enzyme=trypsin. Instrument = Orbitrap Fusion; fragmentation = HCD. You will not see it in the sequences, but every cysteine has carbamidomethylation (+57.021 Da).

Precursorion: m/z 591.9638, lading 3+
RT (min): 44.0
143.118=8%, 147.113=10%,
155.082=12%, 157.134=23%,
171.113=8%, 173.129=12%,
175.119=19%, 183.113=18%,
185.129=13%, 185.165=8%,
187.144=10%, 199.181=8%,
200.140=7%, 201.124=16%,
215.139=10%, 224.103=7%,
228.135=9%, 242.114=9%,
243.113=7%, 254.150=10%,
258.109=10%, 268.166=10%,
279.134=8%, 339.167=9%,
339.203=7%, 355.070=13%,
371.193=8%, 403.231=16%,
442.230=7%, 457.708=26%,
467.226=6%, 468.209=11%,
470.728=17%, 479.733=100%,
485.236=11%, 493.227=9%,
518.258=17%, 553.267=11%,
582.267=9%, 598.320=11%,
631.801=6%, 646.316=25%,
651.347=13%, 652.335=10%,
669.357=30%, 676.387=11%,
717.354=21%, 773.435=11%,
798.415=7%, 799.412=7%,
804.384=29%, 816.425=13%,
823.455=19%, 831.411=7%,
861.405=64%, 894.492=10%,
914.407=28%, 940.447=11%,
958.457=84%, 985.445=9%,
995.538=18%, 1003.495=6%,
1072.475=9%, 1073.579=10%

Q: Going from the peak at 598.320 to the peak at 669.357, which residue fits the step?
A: The difference is 71.037, which corresponds to alanine (A), residue mass 71.037.

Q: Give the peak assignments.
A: {"int. PG": 155.082, "int. LA-CO": 157.134, "y1": 175.119, "int. LA": 185.129, "a2": 200.140, "int. PGS-H2O": 224.103, "b2": 228.135, "int. PGS": 242.114, "int. QE": 258.109, "b3-NH3": 339.167, "int. QEL": 371.193, "y3": 403.231, "int. QELA": 442.230, "b4-H2O": 467.226, "b4-NH3": 468.209, "y9-H2O++": 470.728, "y9++": 479.733, "b4": 485.236, "y4": 518.258, "y10++": 553.267, "b5": 598.320, "y5": 646.316, "b6-H2O": 651.347, "b6-NH3": 652.335, "b6": 669.357, "y6": 717.354, "b7-H2O": 798.415, "y7": 804.384, "b7": 816.425, "y8": 861.405, "y9-H2O": 940.447, "y9": 958.457}

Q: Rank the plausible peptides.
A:
- QVQELAFPGSAQDVER | 99%

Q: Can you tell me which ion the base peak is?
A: That peak, m/z 479.733, is y9++: the last 9 residues (PGSAQDVER), charge 2+.

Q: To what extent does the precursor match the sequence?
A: The calculated m/z comes out at 591.9637, for an error of +0.1 ppm.